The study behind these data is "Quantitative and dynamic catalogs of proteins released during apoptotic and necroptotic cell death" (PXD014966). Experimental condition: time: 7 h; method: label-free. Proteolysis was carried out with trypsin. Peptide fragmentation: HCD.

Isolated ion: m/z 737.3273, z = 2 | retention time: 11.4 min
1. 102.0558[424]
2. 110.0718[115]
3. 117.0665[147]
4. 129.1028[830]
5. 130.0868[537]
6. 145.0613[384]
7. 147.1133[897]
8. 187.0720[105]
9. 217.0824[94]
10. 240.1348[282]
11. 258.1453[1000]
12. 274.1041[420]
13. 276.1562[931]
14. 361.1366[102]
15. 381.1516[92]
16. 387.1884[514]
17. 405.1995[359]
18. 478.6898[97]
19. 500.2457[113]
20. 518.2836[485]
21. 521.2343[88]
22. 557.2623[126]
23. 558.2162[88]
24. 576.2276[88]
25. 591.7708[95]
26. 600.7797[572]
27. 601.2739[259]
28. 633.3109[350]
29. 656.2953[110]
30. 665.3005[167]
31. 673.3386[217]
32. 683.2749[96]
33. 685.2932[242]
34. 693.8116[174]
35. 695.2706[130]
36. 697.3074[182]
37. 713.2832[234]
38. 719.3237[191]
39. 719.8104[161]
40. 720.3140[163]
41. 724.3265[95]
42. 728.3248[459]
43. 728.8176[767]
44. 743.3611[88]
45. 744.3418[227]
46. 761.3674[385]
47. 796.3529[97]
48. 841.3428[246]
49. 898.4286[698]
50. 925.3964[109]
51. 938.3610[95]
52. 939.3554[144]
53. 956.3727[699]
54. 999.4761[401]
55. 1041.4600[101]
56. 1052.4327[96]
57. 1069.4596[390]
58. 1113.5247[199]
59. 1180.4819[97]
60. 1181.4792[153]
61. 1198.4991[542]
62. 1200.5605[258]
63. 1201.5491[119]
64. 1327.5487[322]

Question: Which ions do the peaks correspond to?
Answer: 258.1453: y2-H2O | 276.1562: y2 | 147.1133: y1 | 129.1028: y1-H2O | 728.8176: prec-NH3²⁺ | 956.3727: b9 | 898.4286: y7 | 600.7797: y10²⁺ | 1198.4991: b11 | 130.0868: y1-NH3 | 387.1884: y3-H2O | 518.2836: y4 | 728.3248: prec-H2O²⁺ | 102.0558: Imm-E | 274.1041: b3 | 999.4761: y8 | 1069.4596: b10 | 761.3674: y6 | 145.0613: b2 | 405.1995: y3 | 633.3109: y5 | 1327.5487: b12 | 1200.5605: y10 | 841.3428: b8 | 685.2932: y12-NH3²⁺ | 713.2832: b7 | 744.3418: y6-NH3 | 1113.5247: y9 | 693.8116: y12²⁺ | 665.3005: y11²⁺ | 1181.4792: b11-NH3 | 117.0665: a2 | 939.3554: b9-NH3 | 695.2706: b7-H2O | 557.2623: y9²⁺ | 110.0718: Imm-H | 500.2457: y8²⁺ | 656.2953: y11-H2O²⁺ | 187.0720: int(GE) | 361.1366: b4 | 1041.4600: a10 | 1180.4819: b11-H2O | 478.6898: b9²⁺ | 1052.4327: b10-NH3 | 591.7708: y10-H2O²⁺ | 938.3610: b9-H2O | 217.0824: int(ES) | 381.1516: int(HQD) | 743.3611: y6-H2O | 576.2276: b6 | 558.2162: b6-H2O

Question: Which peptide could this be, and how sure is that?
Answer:
1. SGESNTHQDIEEK 0.99